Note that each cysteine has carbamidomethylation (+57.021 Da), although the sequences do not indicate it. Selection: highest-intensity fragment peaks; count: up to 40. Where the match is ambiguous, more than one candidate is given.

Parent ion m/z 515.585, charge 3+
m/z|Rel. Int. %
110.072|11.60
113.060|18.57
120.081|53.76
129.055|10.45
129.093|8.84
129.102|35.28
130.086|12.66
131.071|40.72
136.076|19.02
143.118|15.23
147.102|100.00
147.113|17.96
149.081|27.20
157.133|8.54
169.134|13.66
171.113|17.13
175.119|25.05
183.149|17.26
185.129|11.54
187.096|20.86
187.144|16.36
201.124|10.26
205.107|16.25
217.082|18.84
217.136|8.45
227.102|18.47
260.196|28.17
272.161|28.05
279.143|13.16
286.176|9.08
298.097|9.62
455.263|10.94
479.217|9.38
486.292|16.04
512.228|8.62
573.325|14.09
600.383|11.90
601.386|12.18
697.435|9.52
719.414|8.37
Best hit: TLHCPDTFSPELK, 90%
PTMs: only the fixed ones; Formula: C68H105N17O22S; Calculated monoisotopic mass: 1543.7341 Da; Matched intensity: 28%; Cleavages seen: 5 of 12; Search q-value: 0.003; From protein: Protein kinase domain-containing protein (CHLRE_01g002550v5, A0A2K3E4T2); Organism: Chlamydomonas reinhardtii; Observed mass: 1543.733 Da
Interpreted peaks: [(110.072, "imm(H)"), (120.081, "imm(F)"), (129.102, "y1-H2O"), (130.086, "y1-NH3"), (147.113, "y1"), (187.144, "a2"), (260.196, "y2"), (486.292, "y4"), (512.228, "b4"), (573.325, "y5")]

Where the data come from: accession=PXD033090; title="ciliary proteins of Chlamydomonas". The analysed material came from Chlamydomonas reinhardtii. Sample details: strain: 21gr (CC-1690, mt+); genotype: wild type; material: cilia. Enzyme used for proteolysis: trypsin. Mass spectrometer Q Exactive HF, fragmentation HCD.